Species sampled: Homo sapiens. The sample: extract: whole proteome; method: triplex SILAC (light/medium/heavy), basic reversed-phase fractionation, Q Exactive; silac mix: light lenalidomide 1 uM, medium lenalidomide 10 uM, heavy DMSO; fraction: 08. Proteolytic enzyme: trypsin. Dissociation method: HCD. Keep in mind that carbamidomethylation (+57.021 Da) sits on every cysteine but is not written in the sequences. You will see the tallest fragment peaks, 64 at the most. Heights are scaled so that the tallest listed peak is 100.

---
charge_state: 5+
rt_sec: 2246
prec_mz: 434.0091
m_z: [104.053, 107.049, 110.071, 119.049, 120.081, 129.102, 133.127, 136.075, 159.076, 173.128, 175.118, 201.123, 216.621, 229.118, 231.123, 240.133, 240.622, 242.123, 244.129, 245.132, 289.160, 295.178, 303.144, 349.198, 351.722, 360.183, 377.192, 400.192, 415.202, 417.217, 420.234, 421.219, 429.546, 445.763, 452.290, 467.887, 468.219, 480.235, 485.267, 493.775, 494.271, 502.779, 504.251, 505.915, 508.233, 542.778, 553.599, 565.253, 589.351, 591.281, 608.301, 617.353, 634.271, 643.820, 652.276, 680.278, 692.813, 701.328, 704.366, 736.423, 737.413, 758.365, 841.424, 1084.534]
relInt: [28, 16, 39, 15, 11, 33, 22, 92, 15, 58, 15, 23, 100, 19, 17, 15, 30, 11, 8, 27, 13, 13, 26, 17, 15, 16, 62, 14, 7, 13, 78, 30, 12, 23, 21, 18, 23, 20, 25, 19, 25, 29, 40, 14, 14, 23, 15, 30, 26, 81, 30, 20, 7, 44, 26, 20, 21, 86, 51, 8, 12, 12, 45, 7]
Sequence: YRGMGSLDAMDKHLSSQNR 99%
Chemical formula: C88H144N30O30S2
Monoisotopic mass: 2165.0106 Da
Precursor mass error: -0.7 ppm
Precursor neutral mass: 2165.009 Da
Order not shown by the fragments: Y1-G3
What each peak is: 175.12 is y1, 289.16 is y2, 417.22 is y3, 504.25 is y4, 591.28 is y5, 704.37 is y6, 841.42 is y7, 421.22 is y7^2+, 485.27 is y8^2+, 1084.53 is y9, 542.78 is y9^2+, 608.30 is y10^2+, 643.82 is y11^2+, 429.55 is y11^3+, 701.33 is y12^2+, 467.89 is y12^3+, 553.60 is y15^3+, 377.19 is b3, 508.23 is b4, 565.25 is b5, 652.28 is b6, 400.19 is y3-NH3, 692.81 is y12-NH3^2+, 303.14 is b2-NH3, 634.27 is b6-H2O, 349.20 is a3, 480.24 is a4, 173.13 is int(SL-CO), 201.12 is int(SL), 229.12 is int(LD), 244.13 is int(DK), 494.27 is int(DKHL), 104.05 is immonium M, 110.07 is immonium H, 136.08 is immonium Y, 468.22 is y12^3+ M+1